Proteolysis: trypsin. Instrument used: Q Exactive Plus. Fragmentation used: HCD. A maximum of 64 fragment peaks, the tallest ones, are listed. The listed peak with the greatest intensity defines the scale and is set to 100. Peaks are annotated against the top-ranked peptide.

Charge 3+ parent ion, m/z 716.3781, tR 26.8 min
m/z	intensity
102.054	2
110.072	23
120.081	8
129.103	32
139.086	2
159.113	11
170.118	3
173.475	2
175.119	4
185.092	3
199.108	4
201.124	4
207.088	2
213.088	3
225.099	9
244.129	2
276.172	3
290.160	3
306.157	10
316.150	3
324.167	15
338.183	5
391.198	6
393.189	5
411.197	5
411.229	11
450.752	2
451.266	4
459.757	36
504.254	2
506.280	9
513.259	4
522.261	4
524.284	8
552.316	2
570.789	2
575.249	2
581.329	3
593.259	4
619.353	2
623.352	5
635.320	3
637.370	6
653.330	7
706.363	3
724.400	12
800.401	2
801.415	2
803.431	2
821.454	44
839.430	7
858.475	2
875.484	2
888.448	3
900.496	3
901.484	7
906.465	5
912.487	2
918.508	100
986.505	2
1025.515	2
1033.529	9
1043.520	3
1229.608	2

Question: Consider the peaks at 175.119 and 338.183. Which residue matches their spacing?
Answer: Observed 163.064, residue mass 163.063, matched to tyrosine (Y).

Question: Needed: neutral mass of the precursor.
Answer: 2146.112 Da; that is (m/z − 1.00728) times 3.

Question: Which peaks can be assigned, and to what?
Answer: 175.12 (y1 +R), 338.18 (y2 +Y), 552.32 (y3 +K(+86.04)), 623.35 (y4 +A), 821.45 (y6 +PT), 411.23 (y6 2+), 918.51 (y7 +P), 459.76 (y7 2+), 1033.53 (y8 +D), 912.49 (y15 2+), 324.17 (b3 +SVH), 411.20 (b4 +S), 524.28 (b5 +L), 637.37 (b6 +I), 724.40 (b7 +S), 839.43 (b8 +D), 986.51 (b9 +F), 1229.61 (b11 +KD), 900.50 (y7-H2O), 901.48 (y7-NH3), 450.75 (y7-H2O 2+), 306.16 (b3-H2O), 393.19 (b4-H2O), 619.35 (b6-H2O), 159.11 (a2), 185.09 (DP-CO internal), 199.11 (PT internal), 201.12 (SL internal), 207.09 (HS-H2O internal), 213.09 (DP internal), 225.10 (HS internal), 244.13 (KD internal), 276.17 (FK internal), 316.15 (ISD internal), 391.20 (DFK internal), 451.27 (HSLI internal), 581.33 (PPTAK(+86.04) internal), 110.07 (imm. H), 120.08 (imm. F)

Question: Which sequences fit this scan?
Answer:
1) SVHSLISDFKDPPTAK(+86.04)YR (confidence 0.90)

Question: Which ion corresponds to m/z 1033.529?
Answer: The signal at m/z 1033.529 is annotated y8: the last 8 residues (DPPTAKYR), charge 1+.